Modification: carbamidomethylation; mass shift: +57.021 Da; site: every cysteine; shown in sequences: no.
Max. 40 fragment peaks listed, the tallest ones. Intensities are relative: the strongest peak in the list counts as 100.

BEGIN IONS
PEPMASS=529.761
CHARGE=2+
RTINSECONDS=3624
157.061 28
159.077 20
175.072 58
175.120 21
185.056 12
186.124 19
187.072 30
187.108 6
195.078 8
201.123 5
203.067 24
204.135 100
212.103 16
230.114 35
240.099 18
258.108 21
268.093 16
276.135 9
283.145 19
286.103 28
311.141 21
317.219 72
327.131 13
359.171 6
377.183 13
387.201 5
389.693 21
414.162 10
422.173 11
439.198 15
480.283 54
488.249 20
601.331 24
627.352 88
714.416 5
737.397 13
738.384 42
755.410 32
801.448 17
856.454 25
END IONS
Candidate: DSTQFYLGK - 99%
PTMs: none | Monoisotopic mass: 1057.5080 Da | Protein match: RL35A, ribosomal protein 35A 60S large ribosomal subunit (RL35A, B8C8U7) | Precursor neutral mass: 1057.507 Da
Peak assignments:
y2 +GK: 204.14
y3 +L: 317.22
y4 +Y: 480.28
y5 +F: 627.35
y6 +Q: 755.41
y7 +T: 856.45
b2 +DS: 203.07
y2-18: 186.12
y2-17: 187.11
y6-17: 738.38
b2-18: 185.06
b3-18: 286.10
b4-18: 414.16
a2: 175.07
int TQ-18: 212.10
int TQ: 230.11
int QF: 276.14
int FY-28: 283.15
int FY: 311.14
int TQF-18: 359.17
int TQF: 377.18
int QFY: 439.20

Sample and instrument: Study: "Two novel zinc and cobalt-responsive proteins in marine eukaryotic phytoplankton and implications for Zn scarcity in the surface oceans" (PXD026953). The digestion used trypsin. Data were collected on Q Exactive.